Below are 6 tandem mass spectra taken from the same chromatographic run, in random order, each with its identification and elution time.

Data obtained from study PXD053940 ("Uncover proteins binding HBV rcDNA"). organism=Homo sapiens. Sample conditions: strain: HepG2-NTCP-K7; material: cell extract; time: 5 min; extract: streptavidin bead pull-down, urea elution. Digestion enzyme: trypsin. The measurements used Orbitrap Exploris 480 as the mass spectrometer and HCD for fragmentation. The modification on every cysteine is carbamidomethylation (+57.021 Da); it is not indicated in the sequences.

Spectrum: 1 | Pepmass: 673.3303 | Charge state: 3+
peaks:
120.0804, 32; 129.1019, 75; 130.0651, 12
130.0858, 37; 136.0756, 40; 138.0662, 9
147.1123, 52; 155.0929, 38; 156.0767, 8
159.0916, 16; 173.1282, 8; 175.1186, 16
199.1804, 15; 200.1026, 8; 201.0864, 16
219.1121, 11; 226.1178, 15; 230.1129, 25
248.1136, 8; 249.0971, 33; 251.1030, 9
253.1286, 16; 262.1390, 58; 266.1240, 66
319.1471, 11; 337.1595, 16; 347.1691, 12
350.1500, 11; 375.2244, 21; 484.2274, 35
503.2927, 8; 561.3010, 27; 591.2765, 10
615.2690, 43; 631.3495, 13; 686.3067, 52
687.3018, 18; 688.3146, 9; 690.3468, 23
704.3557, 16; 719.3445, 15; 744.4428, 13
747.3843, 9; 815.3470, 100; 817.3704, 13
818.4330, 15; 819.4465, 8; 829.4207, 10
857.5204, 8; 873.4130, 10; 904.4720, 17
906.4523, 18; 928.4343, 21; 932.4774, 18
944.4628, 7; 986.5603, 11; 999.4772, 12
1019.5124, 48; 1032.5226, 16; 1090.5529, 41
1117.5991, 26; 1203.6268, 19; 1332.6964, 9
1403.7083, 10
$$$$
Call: HQAFMAELASNKEWLDK
Reliability: firm
Other possibilities: none
Peak annotations: imm(F) (120.08) | y(1)-H2O+ (129.10) | y(1)-NH3+ (130.09) | y(1)+ (147.11) | imm(W) (159.09) | internal QA (200.10) | internal AE (201.09) | internal AF (219.11) | b(2)-H2O+ (248.11) | b(2)-NH3+ (249.10) | y(2)+ (262.14) | b(2)+ (266.12) | b(3)-H2O+ (319.15) | b(3)+ (337.16) | internal QAF (347.17) | internal AFM (350.15) | y(3)+ (375.22) | b(4)+ (484.23) | y(4)+ (561.30) | b(5)+ (615.27) | b(6)+ (686.31) | y(5)+ (690.35) | b(7)+ (815.35) | y(6)+ (818.43) | b(8)+ (928.43) | y(7)+ (932.48) | b(9)+ (999.48) | y(8)+ (1019.51) | y(9)+ (1090.55) | y(10)+ (1203.63) | y(11)+ (1332.70) | y(12)+ (1403.71)
Elution time: 48.0 minutes

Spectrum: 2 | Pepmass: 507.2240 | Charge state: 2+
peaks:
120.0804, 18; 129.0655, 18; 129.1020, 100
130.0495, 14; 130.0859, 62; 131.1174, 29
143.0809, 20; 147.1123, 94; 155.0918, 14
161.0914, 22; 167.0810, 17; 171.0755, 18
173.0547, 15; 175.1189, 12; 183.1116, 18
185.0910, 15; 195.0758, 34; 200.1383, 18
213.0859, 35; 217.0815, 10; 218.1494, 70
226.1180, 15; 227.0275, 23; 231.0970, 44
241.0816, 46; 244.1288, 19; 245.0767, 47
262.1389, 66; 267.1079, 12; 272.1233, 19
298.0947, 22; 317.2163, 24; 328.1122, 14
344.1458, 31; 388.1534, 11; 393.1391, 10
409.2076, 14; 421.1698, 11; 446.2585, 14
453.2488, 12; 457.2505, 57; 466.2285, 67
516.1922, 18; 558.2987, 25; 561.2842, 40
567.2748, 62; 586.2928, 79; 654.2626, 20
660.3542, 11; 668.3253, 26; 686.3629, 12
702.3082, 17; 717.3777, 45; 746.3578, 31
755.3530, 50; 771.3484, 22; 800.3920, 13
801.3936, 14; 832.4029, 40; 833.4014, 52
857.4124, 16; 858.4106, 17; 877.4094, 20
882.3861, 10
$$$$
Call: EESTTGFDK
Reliability: firm
Other possibilities: none
Peak annotations: imm(F) (120.08) | y(1)-H2O+ (129.10) | y(1)-NH3+ (130.09) | y(1)+ (147.11) | a(2)+ (231.10) | b(2)-H2O+ (241.08) | y(2)-H2O+ (244.13) | y(2)+ (262.14) | b(3)-H2O+ (328.11) | y(3)+ (409.21) | internal TGFD (421.17) | y(4)+ (466.23) | y(5)+ (567.27) | y(6)+ (668.33) | y(7)+ (755.35)
Likely interfering peptide: RKGDEVDGVDEVAK/3 at m/z 506.26, with y(2)+ (218.15) | y(3)+ (317.22) | y(4)+ (446.26) | b(4)+ (457.25) | y(5)+ (561.28) | b(5)+ (586.29) | y(6)+ (660.35) | y(7)+ (717.38) | b(7)+ (800.39) | y(8)+ (832.40) | b(8)+ (857.41)
Elution time: 13.9 minutes

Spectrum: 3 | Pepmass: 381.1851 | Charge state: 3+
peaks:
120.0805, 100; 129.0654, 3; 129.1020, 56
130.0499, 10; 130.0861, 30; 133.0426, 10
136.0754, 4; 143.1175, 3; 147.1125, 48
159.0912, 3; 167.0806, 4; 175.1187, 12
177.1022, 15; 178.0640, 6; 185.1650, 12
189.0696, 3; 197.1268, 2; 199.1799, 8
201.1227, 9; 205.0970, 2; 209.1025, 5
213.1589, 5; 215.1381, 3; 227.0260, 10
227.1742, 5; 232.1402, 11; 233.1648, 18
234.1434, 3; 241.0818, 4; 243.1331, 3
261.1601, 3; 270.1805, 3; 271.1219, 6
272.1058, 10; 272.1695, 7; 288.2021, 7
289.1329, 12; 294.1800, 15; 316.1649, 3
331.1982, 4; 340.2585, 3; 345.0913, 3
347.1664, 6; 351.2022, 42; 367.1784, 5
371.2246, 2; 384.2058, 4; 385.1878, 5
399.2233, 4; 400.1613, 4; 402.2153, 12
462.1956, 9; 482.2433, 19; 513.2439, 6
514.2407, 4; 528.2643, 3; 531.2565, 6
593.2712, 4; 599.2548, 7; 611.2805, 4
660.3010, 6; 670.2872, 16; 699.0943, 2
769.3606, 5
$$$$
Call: CKLEEMGFK
Reliability: firm
Other possibilities: none
Peak annotations: imm(F) (120.08) | y(1)-H2O+ (129.10) | y(1)-NH3+ (130.09) | a(1)+ (133.04) | y(1)+ (147.11) | internal GF-CO (177.10) | internal MG (189.07) | internal GF (205.10) | internal LE-CO (215.14) | internal LE (243.13) | b(2)-H2O+ (271.12) | b(2)-NH3+ (272.11) | b(2)+ (289.13) | y(2)+ (294.18) | y(3)+ (351.20) | b(3)-H2O+ (384.21) | b(3)-NH3+ (385.19) | b(3)+ (402.22) | y(4)+ (482.24) | b(4)-H2O+ (513.24) | b(4)+ (531.26) | y(5)-H2O+ (593.27) | y(5)+ (611.28) | b(5)+ (660.30)
Elution time: 27.2 minutes

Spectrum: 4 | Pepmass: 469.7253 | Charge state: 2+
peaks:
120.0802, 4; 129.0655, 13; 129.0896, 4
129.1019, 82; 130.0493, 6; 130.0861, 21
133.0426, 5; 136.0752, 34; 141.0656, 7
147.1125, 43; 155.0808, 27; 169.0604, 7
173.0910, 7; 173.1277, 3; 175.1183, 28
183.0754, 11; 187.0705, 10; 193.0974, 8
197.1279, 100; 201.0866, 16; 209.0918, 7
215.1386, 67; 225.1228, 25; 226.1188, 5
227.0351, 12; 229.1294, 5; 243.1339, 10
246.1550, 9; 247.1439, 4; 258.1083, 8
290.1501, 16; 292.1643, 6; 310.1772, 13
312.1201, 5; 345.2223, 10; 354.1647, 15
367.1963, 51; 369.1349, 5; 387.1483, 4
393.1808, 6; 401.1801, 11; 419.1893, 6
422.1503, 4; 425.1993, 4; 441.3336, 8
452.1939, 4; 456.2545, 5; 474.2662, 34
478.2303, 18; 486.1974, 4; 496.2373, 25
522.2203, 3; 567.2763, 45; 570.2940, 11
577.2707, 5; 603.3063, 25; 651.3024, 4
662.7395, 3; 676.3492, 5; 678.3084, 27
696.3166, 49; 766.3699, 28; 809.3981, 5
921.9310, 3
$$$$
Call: ELEAEGYK
Reliability: firm
Other possibilities: none
Peak annotations: y(1)-H2O+ (129.10) | y(1)-NH3+ (130.09) | imm(Y) (136.08) | y(1)+ (147.11) | internal EG-H2O (169.06) | internal EA-CO (173.09) | internal EA-H2O (183.08) | internal EG (187.07) | internal EA (201.09) | a(2)+ (215.14) | b(2)-H2O+ (225.12) | b(2)+ (243.13) | internal AEG (258.11) | y(2)-H2O+ (292.16) | y(2)+ (310.18) | b(3)-H2O+ (354.16) | y(3)+ (367.20) | internal EAEG (387.15) | b(4)-H2O+ (425.20) | y(4)-H2O+ (478.23) | y(4)+ (496.24) | y(5)+ (567.28) | y(6)-H2O+ (678.31) | y(6)+ (696.32) | y(7)+ (809.40)
Elution time: 18.6 minutes

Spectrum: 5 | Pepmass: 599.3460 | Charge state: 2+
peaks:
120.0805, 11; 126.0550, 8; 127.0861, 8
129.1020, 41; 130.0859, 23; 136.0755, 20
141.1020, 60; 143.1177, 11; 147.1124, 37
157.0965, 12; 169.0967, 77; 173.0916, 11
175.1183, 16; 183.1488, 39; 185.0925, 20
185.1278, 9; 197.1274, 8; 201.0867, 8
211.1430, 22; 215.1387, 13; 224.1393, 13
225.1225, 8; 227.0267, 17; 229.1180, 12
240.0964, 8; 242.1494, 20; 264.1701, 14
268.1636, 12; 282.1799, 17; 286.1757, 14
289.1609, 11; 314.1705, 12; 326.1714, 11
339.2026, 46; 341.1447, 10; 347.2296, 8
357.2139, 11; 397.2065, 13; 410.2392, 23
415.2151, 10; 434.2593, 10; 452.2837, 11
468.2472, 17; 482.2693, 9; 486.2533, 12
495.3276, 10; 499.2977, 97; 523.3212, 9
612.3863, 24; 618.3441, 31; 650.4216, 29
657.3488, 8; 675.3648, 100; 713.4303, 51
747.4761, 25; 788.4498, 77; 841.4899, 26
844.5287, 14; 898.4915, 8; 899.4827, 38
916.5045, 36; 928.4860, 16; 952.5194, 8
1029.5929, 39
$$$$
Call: APLQLGPSSSIK
Reliability: firm
Other possibilities: none
Peak annotations: y(1)-H2O+ (129.10) | y(1)-NH3+ (130.09) | a(2)+ (141.10) | y(1)+ (147.11) | internal PS-CO (157.10) | b(2)+ (169.10) | internal PL-CO (183.15) | internal PS (185.09) | internal PL (211.14) | internal LQ (242.15) | b(3)-H2O+ (264.17) | internal LGP (268.16) | b(3)+ (282.18) | internal PLQ (339.20) | y(3)+ (347.23) | b(4)+ (410.24) | y(4)+ (434.26) | internal PLQL (452.28) | a(5)+ (495.33) | b(5)+ (523.32) | y(6)+ (618.34) | y(7)-H2O+ (657.35) | y(7)+ (675.36) | y(8)+ (788.45) | y(9)-H2O+ (898.49) | y(9)-NH3+ (899.48) | y(9)+ (916.50) | y(10)+ (1029.59)
Elution time: 33.1 minutes

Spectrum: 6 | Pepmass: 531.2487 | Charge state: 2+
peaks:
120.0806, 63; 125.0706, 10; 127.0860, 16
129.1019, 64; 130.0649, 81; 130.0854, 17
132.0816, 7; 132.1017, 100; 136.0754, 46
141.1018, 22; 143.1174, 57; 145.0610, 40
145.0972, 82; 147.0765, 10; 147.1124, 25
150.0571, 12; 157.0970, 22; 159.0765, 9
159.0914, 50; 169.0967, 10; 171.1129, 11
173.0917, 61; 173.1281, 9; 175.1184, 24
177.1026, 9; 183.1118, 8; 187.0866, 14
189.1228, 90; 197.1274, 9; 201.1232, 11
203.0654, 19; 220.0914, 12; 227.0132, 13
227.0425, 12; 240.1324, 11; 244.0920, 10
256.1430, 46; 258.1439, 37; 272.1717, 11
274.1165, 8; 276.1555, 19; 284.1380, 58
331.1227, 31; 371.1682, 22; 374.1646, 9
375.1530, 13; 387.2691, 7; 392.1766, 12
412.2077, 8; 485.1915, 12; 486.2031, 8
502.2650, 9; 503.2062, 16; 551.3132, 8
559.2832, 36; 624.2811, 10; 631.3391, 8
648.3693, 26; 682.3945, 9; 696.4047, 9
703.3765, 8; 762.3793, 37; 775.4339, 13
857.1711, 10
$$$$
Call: TASDQPWSGL
Reliability: firm
Other possibilities: none
Peak annotations: y(1)+ (132.10) | a(2)+ (145.10) | imm(W) (159.09) | y(2)-H2O+ (171.11) | b(2)+ (173.09) | y(2)+ (189.12) | y(3)-H2O+ (258.14) | y(3)+ (276.16) | internal SDQ (331.12) | internal PWS (371.17) | b(4)+ (375.15) | b(5)-H2O+ (485.19) | b(5)+ (503.21) | y(5)+ (559.28)
Elution time: 57.0 minutes